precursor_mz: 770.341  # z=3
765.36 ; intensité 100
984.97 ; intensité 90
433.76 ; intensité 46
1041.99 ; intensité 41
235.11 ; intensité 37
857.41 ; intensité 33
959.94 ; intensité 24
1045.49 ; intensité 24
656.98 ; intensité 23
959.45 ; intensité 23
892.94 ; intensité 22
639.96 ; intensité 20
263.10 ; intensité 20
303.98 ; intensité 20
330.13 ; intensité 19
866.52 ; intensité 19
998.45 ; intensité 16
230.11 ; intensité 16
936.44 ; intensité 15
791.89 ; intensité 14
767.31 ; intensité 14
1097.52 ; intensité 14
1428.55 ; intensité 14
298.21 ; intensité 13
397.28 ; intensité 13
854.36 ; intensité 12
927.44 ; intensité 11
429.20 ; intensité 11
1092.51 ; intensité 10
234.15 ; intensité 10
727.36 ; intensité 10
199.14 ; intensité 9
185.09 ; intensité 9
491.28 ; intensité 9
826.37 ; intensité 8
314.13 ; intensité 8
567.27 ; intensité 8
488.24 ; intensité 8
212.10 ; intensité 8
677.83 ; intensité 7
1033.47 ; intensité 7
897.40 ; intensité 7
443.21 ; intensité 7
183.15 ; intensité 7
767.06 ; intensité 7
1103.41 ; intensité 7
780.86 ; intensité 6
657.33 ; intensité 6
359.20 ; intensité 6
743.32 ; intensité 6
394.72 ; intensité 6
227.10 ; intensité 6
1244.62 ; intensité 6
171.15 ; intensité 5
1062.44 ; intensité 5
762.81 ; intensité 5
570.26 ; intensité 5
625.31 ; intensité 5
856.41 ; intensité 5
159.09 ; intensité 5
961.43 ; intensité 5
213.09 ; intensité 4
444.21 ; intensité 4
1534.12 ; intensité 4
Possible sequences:
1) DFEPIM(ox)EQQIHQDDFGESK (0.90)
PTMs: oxidation on M6; Matched intensity: 16%; Cleavages seen: 7 of 18; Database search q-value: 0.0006; Taxon: Bos taurus
Ion assignments:
234.15 → y2
235.11 → a2
263.10 → b2
567.27 → y5
639.96 → y16+++
780.86 → y13++
854.36 → y14++
927.44 → y16-CH4SO++
959.45 → y16++
1062.44 → y9

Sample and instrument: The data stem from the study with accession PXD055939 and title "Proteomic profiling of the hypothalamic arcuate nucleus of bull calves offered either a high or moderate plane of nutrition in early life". The biological material was derived from Bos taurus. Sample conditions: material: hypothalamic arcuate nucleus. Proteins were proteolysed with trypsin. The measurements used Q Exactive HF as the mass spectrometer and HCD for fragmentation.